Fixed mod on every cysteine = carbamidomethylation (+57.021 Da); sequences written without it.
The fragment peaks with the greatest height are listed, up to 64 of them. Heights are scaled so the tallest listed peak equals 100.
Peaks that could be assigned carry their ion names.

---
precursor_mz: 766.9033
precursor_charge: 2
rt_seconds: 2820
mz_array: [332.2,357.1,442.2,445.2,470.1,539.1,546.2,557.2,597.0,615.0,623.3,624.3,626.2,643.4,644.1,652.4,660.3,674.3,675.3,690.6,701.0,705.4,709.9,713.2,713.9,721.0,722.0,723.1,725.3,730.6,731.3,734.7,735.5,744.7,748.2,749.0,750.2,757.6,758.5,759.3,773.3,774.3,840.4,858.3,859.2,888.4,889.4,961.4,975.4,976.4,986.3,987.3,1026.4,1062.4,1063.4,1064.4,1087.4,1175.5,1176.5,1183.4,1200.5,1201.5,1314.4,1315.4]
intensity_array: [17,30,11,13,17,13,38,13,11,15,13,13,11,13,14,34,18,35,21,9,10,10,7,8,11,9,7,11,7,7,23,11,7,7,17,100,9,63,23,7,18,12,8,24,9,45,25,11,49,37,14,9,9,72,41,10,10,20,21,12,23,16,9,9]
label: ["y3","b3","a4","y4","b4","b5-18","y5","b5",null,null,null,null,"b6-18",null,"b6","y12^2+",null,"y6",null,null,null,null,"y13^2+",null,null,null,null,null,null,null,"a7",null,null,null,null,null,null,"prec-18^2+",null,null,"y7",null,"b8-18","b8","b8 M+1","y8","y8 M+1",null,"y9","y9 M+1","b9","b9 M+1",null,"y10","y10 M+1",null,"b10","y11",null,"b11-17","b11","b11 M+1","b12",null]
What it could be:
  IDQLSSDVQTLNAK as its M+1 isotope [very likely, 90%]
Molecular formula: C64H110N18O25
Monoisotopic mass: 1530.7890 Da
Explained intensity: 64%
Bond coverage: 12 of 13
Residues the ladder does not order: A13-K14

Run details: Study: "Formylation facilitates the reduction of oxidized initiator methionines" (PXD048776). The sample was taken from Escherichia coli. The study asks how formylation or acetylation of initiator methionines affects their oxidation and their enzymatic reduction by methionine sulfoxide reductases. These two runs appear to be in vitro assays of a formylated MobB N-terminal substrate reduced by MsrA or by MsrB. Experimental condition: method: C18 nanoLC, Orbitrap Fusion Lumos, positive mode, DDA CID. Digest: trypsin. Fragmentation method: CID. The fragment scans are low resolution (about ±0.5 m/z).